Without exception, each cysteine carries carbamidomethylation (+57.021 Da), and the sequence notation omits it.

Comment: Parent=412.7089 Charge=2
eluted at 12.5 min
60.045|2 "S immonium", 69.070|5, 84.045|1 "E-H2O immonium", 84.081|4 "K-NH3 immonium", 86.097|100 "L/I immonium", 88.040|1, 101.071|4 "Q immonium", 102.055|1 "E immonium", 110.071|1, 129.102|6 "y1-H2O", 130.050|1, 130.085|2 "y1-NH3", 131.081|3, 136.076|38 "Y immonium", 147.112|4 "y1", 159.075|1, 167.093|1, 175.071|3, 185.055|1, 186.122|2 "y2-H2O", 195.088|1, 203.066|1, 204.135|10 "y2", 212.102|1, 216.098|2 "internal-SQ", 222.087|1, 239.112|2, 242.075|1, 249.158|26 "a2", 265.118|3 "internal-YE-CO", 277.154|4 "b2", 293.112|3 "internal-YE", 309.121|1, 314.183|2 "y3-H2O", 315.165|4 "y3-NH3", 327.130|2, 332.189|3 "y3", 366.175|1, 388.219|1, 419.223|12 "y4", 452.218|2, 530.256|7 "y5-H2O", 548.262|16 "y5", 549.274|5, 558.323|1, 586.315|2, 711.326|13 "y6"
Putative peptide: IYESQGK (high)
Modified residues: none
Molecular formula: C36H57N9O13
Mass error: -5.3 ppm
Share of listed intensity explained: 86%
Bond coverage: 6 of 6
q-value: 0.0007
From protein: Glucose-6-phosphate isomerase (PGI1, P12709)
Residues the ladder does not order: none

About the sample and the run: Sample: Saccharomyces cerevisiae. Conditions of this sample: strain: S288c (ATCC 204508); material: tryptic digest of whole cells with spiked-in protein digests; spike-in mixture: sample 1. Proteolysis: trypsin. Fragmentation was carried out by HCD, with Q Exactive as the instrument.